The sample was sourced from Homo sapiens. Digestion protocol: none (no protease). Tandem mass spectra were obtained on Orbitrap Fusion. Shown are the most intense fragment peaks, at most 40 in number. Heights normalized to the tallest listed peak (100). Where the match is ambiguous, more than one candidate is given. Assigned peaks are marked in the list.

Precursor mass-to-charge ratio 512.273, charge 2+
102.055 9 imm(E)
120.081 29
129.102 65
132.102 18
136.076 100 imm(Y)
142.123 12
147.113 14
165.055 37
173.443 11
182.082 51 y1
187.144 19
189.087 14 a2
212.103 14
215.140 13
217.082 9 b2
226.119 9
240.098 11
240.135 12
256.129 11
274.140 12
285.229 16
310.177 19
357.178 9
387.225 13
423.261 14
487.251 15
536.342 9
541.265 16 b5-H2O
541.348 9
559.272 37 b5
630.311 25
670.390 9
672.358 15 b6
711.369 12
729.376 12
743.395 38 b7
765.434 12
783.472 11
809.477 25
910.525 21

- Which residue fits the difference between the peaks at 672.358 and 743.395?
  Here the gap is 71.037, a match for alanine (A) with its residue mass of 71.037.

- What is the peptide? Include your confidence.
  1) SEDKVIAVY: 99%

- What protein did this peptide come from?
  Stress-70 protein, mitochondrial (HSPA9, P38646), residues 235 to 243.